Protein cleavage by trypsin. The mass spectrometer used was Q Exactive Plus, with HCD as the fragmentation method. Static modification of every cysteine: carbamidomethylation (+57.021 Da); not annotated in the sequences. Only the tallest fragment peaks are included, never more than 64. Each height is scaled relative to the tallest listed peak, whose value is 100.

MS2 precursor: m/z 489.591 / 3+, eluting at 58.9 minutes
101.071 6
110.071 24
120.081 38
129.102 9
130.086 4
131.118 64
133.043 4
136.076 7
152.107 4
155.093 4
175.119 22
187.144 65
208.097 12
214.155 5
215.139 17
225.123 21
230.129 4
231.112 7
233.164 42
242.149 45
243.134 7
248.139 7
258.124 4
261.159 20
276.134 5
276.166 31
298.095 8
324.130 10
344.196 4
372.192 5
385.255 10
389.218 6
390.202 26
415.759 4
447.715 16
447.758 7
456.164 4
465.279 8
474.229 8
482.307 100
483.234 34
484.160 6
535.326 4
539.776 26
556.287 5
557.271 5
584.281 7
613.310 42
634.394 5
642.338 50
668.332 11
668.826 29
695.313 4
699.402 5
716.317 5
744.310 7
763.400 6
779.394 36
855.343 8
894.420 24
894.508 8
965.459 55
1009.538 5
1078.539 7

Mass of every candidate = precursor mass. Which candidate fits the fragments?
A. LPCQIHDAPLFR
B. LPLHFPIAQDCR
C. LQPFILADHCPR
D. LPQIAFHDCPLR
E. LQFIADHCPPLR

Final answer: E, LQFIADHCPPLR.

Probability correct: 0.99
Matched peaks: 101.071 = Q immonium; 110.071 = H immonium; 120.081 = F immonium; 133.043 = C(cam) immonium; 175.119 = y1; 214.155 = a2; 225.123 = b2-17; 233.164 = int(FI-28); 242.149 = b2; 248.139 = int(QF-28); 261.159 = int(FI); 276.134 = int(QF); 298.095 = int(HC); 324.130 = int(ADH); 372.192 = b3-17; 385.255 = y3; 389.218 = b3; 390.202 = y6^2; 447.715 = y7^2; 465.279 = y4-17; 474.229 = y8-18^2; 482.307 = y4; 483.234 = y8^2; 484.160 = int(ADHC); 539.776 = y9^2; 613.310 = y10^2; 642.338 = y5; 668.332 = y11-18^2; 668.826 = y11-17^2; 779.394 = y6; 894.420 = y7; 965.459 = y8; 1078.539 = y9